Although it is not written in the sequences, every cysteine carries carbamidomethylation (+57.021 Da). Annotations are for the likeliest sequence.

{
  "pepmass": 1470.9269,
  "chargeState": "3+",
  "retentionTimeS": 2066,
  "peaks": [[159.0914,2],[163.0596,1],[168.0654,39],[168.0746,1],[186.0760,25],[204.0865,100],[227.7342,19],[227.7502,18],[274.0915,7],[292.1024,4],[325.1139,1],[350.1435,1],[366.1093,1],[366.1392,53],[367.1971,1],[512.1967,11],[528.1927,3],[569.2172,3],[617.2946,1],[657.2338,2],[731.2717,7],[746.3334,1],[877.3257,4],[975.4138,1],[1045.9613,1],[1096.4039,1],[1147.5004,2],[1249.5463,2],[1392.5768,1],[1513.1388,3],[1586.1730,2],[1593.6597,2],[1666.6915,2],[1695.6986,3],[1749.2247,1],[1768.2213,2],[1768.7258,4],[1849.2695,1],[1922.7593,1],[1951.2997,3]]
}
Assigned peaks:
367.1971  y3 +GYK
617.2946  y5 +SY
746.3334  y6 +E
975.4138  y8 +ND
1392.5768  y12
168.0654  HexNAc-2H2O oxonium
186.0760  HexNAc-H2O oxonium
204.0865  HexNAc oxonium
274.0915  NeuAc-H2O oxonium
292.1024  NeuAc oxonium
366.1392  HexHexNAc oxonium
528.1927  Hex2HexNAc oxonium
657.2338  HexHexNAcNeuAc oxonium
1045.9613  Y0^2+
1147.5004  Y1^2+
159.0914  immonium W
Interpretation: LDWLGNCSGLNDESYGYK plus an N-glycan near 2320 Da; its composition is open
Match confidence: 90%

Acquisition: Digestion enzyme: trypsin. Fragmentation used: HCD.